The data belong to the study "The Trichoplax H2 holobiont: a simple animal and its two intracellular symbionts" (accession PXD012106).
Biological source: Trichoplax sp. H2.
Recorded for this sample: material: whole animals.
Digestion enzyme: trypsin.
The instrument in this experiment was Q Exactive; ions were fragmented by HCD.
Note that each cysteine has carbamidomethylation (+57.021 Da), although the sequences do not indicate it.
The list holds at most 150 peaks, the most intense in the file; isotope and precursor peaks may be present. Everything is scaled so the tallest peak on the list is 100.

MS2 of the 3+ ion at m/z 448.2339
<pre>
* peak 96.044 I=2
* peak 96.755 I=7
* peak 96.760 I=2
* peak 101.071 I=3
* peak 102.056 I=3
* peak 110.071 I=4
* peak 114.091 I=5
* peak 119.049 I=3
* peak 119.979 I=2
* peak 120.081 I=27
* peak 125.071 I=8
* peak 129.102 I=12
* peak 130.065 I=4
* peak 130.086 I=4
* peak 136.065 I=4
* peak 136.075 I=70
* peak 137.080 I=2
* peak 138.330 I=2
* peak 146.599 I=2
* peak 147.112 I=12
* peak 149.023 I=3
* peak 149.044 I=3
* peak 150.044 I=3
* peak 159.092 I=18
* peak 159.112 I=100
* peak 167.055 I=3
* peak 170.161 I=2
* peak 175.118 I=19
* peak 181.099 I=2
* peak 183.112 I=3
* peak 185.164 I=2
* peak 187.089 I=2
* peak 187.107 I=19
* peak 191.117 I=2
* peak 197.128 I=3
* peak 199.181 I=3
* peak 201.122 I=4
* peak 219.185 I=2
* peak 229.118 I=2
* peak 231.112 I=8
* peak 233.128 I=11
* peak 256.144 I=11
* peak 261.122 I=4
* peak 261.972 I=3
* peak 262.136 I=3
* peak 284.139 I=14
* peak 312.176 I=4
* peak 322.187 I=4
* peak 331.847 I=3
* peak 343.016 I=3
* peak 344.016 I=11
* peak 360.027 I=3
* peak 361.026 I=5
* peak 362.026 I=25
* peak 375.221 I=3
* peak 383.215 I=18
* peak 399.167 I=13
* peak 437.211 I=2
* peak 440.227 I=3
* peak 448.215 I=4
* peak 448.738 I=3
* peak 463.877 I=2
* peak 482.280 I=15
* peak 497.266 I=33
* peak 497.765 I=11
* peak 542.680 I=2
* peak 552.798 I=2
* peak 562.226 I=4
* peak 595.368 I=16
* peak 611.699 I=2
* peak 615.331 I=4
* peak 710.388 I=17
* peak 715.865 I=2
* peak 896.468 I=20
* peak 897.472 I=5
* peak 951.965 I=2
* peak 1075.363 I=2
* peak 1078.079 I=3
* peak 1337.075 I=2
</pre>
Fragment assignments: 159.112 is a2, 136.075 is Imm-Y, 497.266 is y8++, 896.468 is y7, 175.118 is y1, 187.107 is b2, 383.215 is y3, 159.092 is Imm-W, 710.388 is y6, 595.368 is y5, 482.280 is y4, 284.139 is int(PW), 399.167 is int(PWD), 256.144 is int(PW-CO), 233.128 is y4-NH3++, 497.765 is y8++ iso1, 897.472 is y7 iso1, 110.071 is Imm-H, 201.122 is int(DI-CO), 312.176 is y2, 562.226 is int(YPWD), 261.122 is int(YP), 440.227 is y7-NH3++, 331.847 is y8+++, 229.118 is int(DI), 137.080 is Imm-Y iso1
Likeliest peptide: SVYPWDIVAHR, high, 99%
Mods: none; Molecular formula: C63H91N17O16; Mass error: -2.3 ppm; Bonds covered: 9 of 10; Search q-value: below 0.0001; Source protein: Eukaryotic translation initiation factor 3 subunit D (TRIADDRAFT_20515, B3RPZ1); Location: 262-272; Precursor neutral mass: 1341.680 Da